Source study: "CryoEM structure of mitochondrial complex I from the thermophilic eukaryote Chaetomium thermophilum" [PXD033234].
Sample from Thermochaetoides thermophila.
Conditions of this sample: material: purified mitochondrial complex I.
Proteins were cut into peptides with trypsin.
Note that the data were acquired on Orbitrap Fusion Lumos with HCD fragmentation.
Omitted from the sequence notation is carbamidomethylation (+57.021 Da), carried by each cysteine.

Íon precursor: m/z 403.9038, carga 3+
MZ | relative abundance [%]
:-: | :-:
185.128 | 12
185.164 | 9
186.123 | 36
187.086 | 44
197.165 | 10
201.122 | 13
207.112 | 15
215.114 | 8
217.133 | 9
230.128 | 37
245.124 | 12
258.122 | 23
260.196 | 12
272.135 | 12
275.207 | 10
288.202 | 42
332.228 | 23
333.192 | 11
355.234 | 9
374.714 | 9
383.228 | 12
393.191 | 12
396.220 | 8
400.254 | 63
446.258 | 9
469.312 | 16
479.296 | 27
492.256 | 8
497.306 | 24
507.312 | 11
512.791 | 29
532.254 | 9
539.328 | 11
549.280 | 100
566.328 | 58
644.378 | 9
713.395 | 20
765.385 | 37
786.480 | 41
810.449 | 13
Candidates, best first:
#1 KSALPFSFGKK (99%)
Monoisotopic mass: 1208.6917 Da
Mass error: -1.8 ppm
Share of listed intensity explained: 33%
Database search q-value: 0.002
Organism: Chaetomium thermophilum
Observed mass: 1208.690 Da
Order taken from the database: K1-L4
Fragment assignments:
275.207,y(2) +KK
332.228,y(3) +G
479.296,y(4) +F
566.328,y(5) +S
713.395,y(6) +F
810.449,y(7) +P
400.254,b(4)
497.306,b(5) +P
644.378,b(6) +F
383.228,b(4)-NH3
469.312,a(5)
333.192,int(FGK)